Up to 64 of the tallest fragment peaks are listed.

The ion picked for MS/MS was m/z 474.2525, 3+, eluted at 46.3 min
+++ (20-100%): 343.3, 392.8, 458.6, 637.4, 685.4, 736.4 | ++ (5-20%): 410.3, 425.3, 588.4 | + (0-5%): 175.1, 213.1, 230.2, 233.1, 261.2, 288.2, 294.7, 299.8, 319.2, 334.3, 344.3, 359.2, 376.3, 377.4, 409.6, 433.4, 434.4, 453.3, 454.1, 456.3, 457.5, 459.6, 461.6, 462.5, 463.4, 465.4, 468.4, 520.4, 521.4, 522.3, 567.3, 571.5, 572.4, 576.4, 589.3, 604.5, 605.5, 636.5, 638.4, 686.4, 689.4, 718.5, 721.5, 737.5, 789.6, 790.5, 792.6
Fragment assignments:
288.2	y2+ +IR
425.3	y3+ +H
588.4	y4+ +Y
294.7	y4++
685.4	y5+ +P
343.3	y5++
392.8	y6++ +V
522.3	b2+ +[TMT6plex]-EY
637.4	b3+ +D
736.4	b4+ +V
567.3	b7++ +PYH
468.4	p-H2O+++
589.3	y4+ iso1
638.4	b3+ iso1
686.4	y5+ iso1
737.5	b4+ iso1
Peptide call: [TMT6plex]-EYDVPYHIR
How sure: very high
Monoisotopic mass: 1419.7350 Da; Error: +0.5 ppm; Share of listed intensity explained: 78%; Bonds covered: 6 of 8; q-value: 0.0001; From protein: DNA polymerase epsilon catalytic subunit A (POLE, Q07864); Position in protein: 223-231; Species: Homo sapiens; Measured neutral mass: 1419.736 Da; Residues whose order the peaks leave open: E1-Y2, I8-R9

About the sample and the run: The origin of the sample is Homo sapiens. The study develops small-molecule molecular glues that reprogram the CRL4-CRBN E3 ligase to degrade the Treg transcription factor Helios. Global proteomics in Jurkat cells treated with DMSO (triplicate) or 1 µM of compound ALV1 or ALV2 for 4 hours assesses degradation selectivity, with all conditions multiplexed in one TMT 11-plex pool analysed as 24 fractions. Sample details: run type: fraction series; strain: Jurkat; material: cells; health: T-cell acute lymphoblastic leukemia cell line; time: 4 hours; tmt channels: vehicle (DMSO) x3, ALV1 1 µM, ALV2 1 µM; fraction: 17. Digested with trypsin. The mass spectrometer used was Orbitrap Fusion Lumos, with CID as the fragmentation method. Fragment tolerance: 0.5 m/z.